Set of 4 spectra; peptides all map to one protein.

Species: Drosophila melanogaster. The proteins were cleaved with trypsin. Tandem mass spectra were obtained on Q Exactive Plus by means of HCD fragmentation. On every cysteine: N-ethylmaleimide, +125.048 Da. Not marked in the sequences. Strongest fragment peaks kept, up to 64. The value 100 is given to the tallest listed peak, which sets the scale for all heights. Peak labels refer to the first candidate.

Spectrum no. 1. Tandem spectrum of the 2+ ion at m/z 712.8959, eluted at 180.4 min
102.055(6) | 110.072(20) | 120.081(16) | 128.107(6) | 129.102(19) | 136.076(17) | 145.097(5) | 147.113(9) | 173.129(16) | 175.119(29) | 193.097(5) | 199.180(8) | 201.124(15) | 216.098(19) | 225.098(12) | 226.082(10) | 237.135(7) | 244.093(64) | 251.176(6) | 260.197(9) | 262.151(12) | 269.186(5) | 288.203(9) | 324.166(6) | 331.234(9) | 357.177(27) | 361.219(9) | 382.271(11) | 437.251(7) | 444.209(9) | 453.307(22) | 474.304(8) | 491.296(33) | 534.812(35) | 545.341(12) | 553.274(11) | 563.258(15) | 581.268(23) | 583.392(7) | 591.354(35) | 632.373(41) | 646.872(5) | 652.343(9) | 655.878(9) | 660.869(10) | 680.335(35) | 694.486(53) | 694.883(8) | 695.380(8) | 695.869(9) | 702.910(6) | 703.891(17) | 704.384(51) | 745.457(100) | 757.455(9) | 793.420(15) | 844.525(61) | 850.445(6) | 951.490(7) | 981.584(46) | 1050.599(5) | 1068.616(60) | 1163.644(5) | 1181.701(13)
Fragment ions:
y1+ +R 175.119
y2+ +S 262.151
y3+ +V 361.219
y4+ +L 474.304
y5+ +A 545.341
y6+ +S 632.373
y7+ +I 745.457
y8+ +V 844.525
y9+ +H 981.584
y9++ 491.296
y10+ +S 1068.616
y10++ 534.812
y11+ +L 1181.701
y11++ 591.354
y12++ +E 655.878
b2+ +NE 244.093
b3+ +L 357.177
b4+ +S 444.209
b5+ +H 581.268
b6+ +V 680.335
b7+ +I 793.420
b9+ +SA 951.490
b11+ +LV 1163.644
y10-H2O+ 1050.599
y12-H2O++ 646.872
b2-H2O+ 226.082
b5-H2O+ 563.258
a2+ 216.098
a5+ 553.274
a6+ 652.343
p-H2O++ 703.891
p-NH3++ 704.384
int. LS-CO 173.129
int. LS 201.124
int. SH 225.098
int. HV 237.135
int. SHV 324.166
int. LSHV 437.251
immonium E 102.055
immonium H 110.072
Rank 1: NELSHVISALVSR
How sure: 0.99

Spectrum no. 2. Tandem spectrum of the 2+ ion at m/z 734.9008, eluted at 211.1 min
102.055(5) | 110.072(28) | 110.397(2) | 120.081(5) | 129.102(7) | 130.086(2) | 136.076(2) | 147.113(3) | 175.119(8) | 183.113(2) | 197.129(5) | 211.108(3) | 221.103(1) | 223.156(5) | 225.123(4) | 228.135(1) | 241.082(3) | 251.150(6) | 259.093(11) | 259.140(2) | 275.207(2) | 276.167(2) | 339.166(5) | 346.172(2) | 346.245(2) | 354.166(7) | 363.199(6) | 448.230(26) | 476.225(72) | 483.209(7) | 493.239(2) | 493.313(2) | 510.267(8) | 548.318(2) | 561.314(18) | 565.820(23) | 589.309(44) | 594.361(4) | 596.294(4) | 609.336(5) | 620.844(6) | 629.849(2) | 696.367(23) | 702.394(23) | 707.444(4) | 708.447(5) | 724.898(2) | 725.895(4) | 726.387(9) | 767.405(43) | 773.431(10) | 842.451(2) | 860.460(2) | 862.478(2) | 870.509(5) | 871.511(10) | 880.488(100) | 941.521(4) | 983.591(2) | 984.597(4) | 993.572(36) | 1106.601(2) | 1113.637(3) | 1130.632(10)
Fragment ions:
y1+ +R 175.119
y2+ +T 276.167
y3+ +S 363.199
y4+ +F 510.267
y5+ +V 609.336
y6+ +S 696.367
y7+ +A 767.405
y8+ +L 880.488
y9+ +I 993.572
y10+ +H 1130.632
y10++ 565.820
y11++ +Q 629.849
b2+ +[Gln->pyro-Glu]-QV 211.108
b3+ +Q 339.166
b4+ +H 476.225
b5+ +I 589.309
b6+ +L 702.394
b7+ +A 773.431
b8+ +S 860.460
b10+ +VF 1106.601
y2-NH3+ 259.140
y3-NH3+ 346.172
y4-NH3+ 493.239
y8-H2O+ 862.478
y11-H2O++ 620.844
b8-H2O+ 842.451
b9-H2O+ 941.521
a2+ 183.113
a4+ 448.230
a5+ 561.314
p-H2O++ 725.895
p-NH3++ 726.387
int. HI-CO 223.156
int. VQ 228.135
int. HI 251.150
immonium H 110.072
immonium F 120.081
Rank 1: [Gln->pyro-Glu]-QVQHILASVFSTR
How sure: 0.99

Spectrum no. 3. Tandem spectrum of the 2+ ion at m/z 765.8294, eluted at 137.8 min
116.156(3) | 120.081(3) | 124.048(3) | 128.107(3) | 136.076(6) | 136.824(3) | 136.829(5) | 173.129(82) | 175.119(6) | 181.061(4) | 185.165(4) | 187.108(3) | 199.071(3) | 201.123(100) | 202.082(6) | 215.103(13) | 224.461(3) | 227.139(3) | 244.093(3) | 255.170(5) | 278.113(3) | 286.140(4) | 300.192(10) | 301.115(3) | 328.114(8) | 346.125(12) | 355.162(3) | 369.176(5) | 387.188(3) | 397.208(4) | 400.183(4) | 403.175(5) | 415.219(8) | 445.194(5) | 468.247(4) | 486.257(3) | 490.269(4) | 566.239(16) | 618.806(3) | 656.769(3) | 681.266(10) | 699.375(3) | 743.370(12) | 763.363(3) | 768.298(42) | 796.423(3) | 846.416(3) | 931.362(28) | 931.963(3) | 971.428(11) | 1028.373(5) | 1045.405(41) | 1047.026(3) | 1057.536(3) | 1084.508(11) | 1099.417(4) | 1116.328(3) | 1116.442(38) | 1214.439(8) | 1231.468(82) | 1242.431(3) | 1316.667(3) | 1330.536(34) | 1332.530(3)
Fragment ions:
y1+ +R 175.119
y2+ +C 403.175
y3+ +Y 566.239
y4+ +D 681.266
y5+ +S 768.298
y6+ +Y 931.362
y7+ +N 1045.405
y8+ +A 1116.442
y9+ +D 1231.468
y10+ +V 1330.536
b2+ +SL 201.123
b3+ +V 300.192
b4+ +D 415.219
b5+ +A 486.257
b7+ +NY 763.363
y7-NH3+ 1028.373
y8-NH3+ 1099.417
y9-NH3+ 1214.439
y10-H2O++ 656.769
b4-H2O+ 397.208
b5-H2O+ 468.247
a2+ 173.129
int. VD-CO 187.108
int. VD 215.103
int. NY 278.113
int. VDA 286.140
int. DAN 301.115
int. VDAN 400.183
immonium Y 136.076
Rank 1: SLVDANYSDYCR
How sure: 0.99

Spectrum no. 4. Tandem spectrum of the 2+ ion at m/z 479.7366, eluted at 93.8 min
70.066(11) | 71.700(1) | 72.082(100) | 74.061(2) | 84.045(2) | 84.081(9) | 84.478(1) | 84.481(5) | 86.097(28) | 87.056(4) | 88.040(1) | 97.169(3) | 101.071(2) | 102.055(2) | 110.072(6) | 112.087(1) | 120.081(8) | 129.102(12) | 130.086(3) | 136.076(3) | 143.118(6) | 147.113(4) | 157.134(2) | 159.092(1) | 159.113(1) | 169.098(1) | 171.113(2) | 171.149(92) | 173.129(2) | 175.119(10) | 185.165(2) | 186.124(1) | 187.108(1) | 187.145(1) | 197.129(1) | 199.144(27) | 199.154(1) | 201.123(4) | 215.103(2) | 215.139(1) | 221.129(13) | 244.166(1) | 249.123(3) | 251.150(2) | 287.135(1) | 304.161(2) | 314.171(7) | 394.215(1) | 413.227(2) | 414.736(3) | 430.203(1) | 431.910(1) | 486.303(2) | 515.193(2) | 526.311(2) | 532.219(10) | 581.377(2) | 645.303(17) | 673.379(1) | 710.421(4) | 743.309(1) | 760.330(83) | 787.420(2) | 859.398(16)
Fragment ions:
y1+ +R 175.119
y2+ +E 304.161
y3+ +C 532.219
y4+ +I 645.303
y5+ +D 760.330
y6+ +V 859.398
y6++ 430.203
b2+ +VV 199.144
b3+ +D 314.171
y2-NH3+ 287.135
y3-NH3+ 515.193
y5-NH3+ 743.309
a2+ 171.149
int. VD-CO 187.108
int. VD 215.103
immonium V 72.082
immonium E-H2O 84.045
immonium L/I 86.097
immonium D 88.040
immonium E 102.055
immonium R-NH3 112.087
Rank 1: VVDICER
How sure: 0.99
Likely co-fragmented peptide: GLNFLHTR (2+, m/z 479.27): b2+ 171.113, y3+ 413.227, y4+ 526.311, y5+ 673.379, y6+ 787.420

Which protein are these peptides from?
Protein transport protein Sec31A (Sec31, A0A0B4LEZ1).

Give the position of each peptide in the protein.
QVQHILASVFSTR (173-185), SLVDANYSDYCR (423-434), NELSHVISALVSR (615-627), VVDICER (656-662).

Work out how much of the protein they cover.
A total of 45 of 1260 residues (4%).